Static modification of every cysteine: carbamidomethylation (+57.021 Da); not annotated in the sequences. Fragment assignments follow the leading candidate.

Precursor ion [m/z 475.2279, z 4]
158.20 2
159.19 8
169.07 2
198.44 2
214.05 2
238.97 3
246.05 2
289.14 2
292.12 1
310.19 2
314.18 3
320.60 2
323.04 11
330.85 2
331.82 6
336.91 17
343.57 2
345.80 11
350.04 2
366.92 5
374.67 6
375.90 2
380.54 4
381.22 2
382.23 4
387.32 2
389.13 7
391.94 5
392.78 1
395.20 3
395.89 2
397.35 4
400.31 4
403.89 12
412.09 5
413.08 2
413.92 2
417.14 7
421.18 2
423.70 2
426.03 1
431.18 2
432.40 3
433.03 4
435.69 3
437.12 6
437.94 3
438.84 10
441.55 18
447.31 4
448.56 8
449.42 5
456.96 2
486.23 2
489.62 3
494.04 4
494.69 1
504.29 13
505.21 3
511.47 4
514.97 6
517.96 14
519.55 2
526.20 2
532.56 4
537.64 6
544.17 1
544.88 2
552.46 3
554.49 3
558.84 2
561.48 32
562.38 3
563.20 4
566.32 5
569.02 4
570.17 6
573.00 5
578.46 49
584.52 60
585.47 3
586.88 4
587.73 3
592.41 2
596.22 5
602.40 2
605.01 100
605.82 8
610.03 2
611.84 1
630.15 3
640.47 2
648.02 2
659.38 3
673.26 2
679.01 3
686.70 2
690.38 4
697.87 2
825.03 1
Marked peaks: 517.96 is y8(2+), 561.48 is y9(2+), 605.01 is y10(2+), 403.89 is y10(3+), 417.14 is b3, 504.29 is b4, 690.38 is b5, 336.91 is b5-H2O(2+), 345.80 is b5(2+) or y8(3+), 159.19 is immonium W, 505.21 is b4 iso1
Interpretation: KCQSWSSMTPHRHQK (good, 95%)
Mods: only the fixed ones
Chemical formula: C79H124N28O23S2
Error: -0.6 ppm
Backbone bonds with an ion: 5 of 14
Measured neutral mass: 1896.882 Da
Residues the ladder does not order: K1-Q3, M8-K15

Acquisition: Sample: Homo sapiens. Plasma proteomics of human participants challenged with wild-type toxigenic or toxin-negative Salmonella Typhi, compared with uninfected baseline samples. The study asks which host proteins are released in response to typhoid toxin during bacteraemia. The sample: material: blood plasma, immunodepleted of 14 abundant proteins. The protein sample was treated with trypsin for digestion. The instrument in this experiment was LTQ Orbitrap Elite; ions were fragmented by CID. Fragment tolerance: 0.5 m/z.